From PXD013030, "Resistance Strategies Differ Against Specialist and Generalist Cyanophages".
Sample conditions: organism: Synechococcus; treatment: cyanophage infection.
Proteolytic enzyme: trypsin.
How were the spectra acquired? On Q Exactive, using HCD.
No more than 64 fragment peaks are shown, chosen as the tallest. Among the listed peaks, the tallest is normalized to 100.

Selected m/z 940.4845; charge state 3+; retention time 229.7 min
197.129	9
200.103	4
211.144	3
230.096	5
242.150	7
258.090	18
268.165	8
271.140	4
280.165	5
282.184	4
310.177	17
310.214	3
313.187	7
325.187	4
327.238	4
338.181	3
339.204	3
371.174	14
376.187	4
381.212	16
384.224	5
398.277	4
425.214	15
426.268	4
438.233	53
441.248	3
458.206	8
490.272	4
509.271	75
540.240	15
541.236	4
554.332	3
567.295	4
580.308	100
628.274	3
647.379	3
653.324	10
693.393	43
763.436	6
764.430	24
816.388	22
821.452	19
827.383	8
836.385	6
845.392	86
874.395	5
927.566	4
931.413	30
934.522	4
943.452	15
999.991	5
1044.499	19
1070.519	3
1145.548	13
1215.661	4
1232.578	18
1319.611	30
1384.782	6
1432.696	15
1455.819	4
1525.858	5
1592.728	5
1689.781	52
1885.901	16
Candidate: (pyro)-QVVAGAALAGIPVPC(cam)LSSTLDYIDSYR (99%)
Modified residues: cyclisation to pyroglutamate on the N-terminus and carbamidomethylation on C15
Formula: C126H199N31O40S
Precursor error: +3.7 ppm
Intensity explained: 89%
Cleavages seen: 22 of 26
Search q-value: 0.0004
Residues the ladder does not order: Q1-V3, P12-V13, Y26-R27
Interpreted peaks:
338.181: y2
425.214: y3
540.240: y4
653.324: y5
816.388: y6
931.413: y7
1044.499: y8
1145.548: y9
1232.578: y10
1319.611: y11
1432.696: y12
1592.728: y13
1689.781: y14
845.392: y14²⁺
1885.901: y16
943.452: y16²⁺
999.991: y17²⁺
310.177: b3
381.212: b4
438.233: b5
509.271: b6
580.308: b7
693.393: b8
764.430: b9
821.452: b10
836.385: y14-H2O²⁺
282.184: a3
197.129: PV internal
200.103: AGA internal
211.144: IP internal
230.096: PC(cam)-CO internal
242.150: LAG internal
258.090: PC(cam) internal
268.165: GIP internal
271.140: AGAA internal
310.214: IPV internal
313.187: GAAL internal
339.204: AGIP internal
371.174: PC(cam)L internal
458.206: PC(cam)LS internal
567.295: PVPC(cam)L internal